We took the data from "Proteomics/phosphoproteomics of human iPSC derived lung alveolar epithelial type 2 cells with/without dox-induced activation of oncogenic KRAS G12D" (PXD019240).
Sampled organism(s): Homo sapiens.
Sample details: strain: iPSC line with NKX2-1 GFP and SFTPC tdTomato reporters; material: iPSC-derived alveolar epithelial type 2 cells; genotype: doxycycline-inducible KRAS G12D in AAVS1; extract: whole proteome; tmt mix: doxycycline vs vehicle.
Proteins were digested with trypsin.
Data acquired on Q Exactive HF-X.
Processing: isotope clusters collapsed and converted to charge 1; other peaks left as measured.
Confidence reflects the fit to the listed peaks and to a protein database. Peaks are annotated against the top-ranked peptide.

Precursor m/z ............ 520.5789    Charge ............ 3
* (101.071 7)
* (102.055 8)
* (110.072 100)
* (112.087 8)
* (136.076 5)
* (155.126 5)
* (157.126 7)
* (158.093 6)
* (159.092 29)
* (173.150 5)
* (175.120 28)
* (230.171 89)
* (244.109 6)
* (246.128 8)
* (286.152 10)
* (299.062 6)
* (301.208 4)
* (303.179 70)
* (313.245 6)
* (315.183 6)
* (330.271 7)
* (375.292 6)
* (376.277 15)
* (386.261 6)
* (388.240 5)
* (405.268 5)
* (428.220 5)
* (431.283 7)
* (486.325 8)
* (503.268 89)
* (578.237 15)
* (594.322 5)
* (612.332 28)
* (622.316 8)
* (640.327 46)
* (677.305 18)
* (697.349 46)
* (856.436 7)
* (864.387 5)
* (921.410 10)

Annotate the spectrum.
y1 +R: 175.120
y2 +Q: 303.179
y4 +C[Carbamidomethyl]D: 578.237
y5 +V: 677.305
b1 +[TMT6plex]-A: 301.208
b2 +S: 388.240
b3 +D: 503.268
b4 +H: 640.327
b5 +G: 697.349
y1-NH3: 158.093
y2-NH3: 286.152
b4-H2O: 622.316
a4: 612.332
GW internal: 244.109
imm(Q): 101.071
imm(H): 110.072
imm(R-NH3): 112.087
imm(W): 159.092
intact tag: 230.171

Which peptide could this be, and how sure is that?
[TMT6plex]-ASDHGWVC[Carbamidomethyl]DQR
Probability correct: 0.99

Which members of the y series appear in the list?
y1, y2, y4 and y5.

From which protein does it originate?
rRNA methyltransferase 3, mitochondrial (MRM3, Q9HC36), residues 302 to 312.

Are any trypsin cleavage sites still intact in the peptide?
Zero.